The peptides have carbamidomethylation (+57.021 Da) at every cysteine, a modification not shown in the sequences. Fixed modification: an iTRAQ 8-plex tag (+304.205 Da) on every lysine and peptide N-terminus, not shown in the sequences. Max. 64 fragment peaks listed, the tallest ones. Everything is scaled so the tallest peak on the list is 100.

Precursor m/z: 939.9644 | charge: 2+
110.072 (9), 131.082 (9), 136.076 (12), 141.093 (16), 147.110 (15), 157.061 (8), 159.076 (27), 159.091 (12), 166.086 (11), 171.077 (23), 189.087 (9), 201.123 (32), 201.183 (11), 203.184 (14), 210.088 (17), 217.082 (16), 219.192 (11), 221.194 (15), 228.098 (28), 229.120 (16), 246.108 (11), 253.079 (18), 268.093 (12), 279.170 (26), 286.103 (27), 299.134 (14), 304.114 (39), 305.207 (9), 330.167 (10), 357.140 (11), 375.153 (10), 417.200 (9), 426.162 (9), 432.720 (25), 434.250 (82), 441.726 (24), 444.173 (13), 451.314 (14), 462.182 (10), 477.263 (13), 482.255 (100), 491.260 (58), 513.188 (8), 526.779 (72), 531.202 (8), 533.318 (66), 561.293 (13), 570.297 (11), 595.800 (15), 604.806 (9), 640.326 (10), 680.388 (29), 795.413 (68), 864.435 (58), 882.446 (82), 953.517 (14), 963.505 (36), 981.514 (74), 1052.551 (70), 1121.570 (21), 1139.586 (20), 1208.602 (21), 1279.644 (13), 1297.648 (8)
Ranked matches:
- EVFDSVASSASTDLF: very high
PTMs: only the fixed ones; Chemical formula: C76[13C]7H127N18[15N]O30; Calculated mass: 1877.9201 Da; Matched intensity: 56%; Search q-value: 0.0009; Protein match: Leucine rich repeat only protein 3 (A0A2R3SJZ5); Protein's organism: Penaeus vannamei; Neutral mass: 1877.914 Da; Residues whose order the peaks leave open: S9-A10, S11-D13
Fragment annotation: int. AS-CO at 131.082, int. AS at 159.076, y1 at 166.086, int. ST-H2O at 171.077, int. ST at 189.087, int. TD at 217.082, int. ASS-H2O at 228.098, int. ASS at 246.108, y2 at 279.170, int. STD-H2O at 286.103, int. STD at 304.114, b1 at 434.250, b2 at 533.318, b3 at 680.388, b4 at 795.413, b5-H2O at 864.435, b5 at 882.446, a6 at 953.517, b6-H2O at 963.505, b6 at 981.514, b7 at 1052.551, b8-H2O at 1121.570, b8 at 1139.586, b9-H2O at 1208.602, b10-H2O at 1279.644, b10 at 1297.648

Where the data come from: Sampled organism(s): Penaeus vannamei. Sample conditions: material: hepatopancreas; treatment: white spot syndrome virus infection; time: 12 h post infection. For digestion, trypsin was used. Data acquired on Q Exactive HF.